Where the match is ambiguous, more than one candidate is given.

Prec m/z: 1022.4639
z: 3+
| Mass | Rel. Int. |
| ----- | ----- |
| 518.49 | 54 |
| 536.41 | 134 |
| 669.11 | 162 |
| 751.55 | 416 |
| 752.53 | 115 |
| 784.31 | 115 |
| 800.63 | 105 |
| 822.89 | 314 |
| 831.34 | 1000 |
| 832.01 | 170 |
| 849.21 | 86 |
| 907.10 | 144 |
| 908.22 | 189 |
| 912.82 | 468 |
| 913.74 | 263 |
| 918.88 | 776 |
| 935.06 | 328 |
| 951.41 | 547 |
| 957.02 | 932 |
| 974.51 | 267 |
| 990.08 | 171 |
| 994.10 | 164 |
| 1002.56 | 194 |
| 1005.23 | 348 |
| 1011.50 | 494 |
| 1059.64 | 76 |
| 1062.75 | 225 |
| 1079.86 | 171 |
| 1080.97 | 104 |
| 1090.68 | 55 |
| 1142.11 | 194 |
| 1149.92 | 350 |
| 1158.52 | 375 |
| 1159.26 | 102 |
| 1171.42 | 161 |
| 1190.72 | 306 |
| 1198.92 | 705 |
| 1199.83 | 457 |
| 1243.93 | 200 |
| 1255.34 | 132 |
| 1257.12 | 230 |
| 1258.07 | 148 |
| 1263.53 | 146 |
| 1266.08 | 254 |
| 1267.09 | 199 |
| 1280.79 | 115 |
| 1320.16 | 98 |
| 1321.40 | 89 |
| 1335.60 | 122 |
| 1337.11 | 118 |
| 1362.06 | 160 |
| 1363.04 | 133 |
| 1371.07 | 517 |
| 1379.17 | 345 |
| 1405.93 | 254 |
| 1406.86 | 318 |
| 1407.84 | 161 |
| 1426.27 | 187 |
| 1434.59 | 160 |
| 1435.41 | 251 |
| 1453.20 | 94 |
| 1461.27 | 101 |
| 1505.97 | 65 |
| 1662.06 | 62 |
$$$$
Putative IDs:
1) VVDNNQGGGTHYYPNNHGKFDSQPEYK (fairly high)
Modified residues: none; Calculated mass: 3064.3700 Da; Error: -0.0 ppm; Explained intensity: 25%; Neutral mass: 3064.370 Da; Order not fixed by the main ion series: D3-H11, P14-D21, S22-Q23, P24-K27
Peak assignments:
518.49  y4-18
536.41  y4
751.55  y6
752.53  y6 iso1
831.34  y14^2+
912.82  y15^2+
994.10  y16^2+
1062.75  y17^2+ or b11-17
1079.86  b11
1080.97  b11 iso1
1198.92  y10 or y21^2+
1405.93  b13
1434.59  y25^2+

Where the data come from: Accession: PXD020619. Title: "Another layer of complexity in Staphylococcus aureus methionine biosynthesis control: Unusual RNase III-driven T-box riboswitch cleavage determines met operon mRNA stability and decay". The sample originates from Staphylococcus aureus subsp. aureus str. Newman. Sample conditions: strain: Newman; material: cells; medium: chemically defined medium without methionine; treatment: methionine addition after methionine deprivation; dose: 10 mM methionine. The protein sample was treated with trypsin for digestion. Fragments were measured at unit resolution, so match them within 0.5 m/z.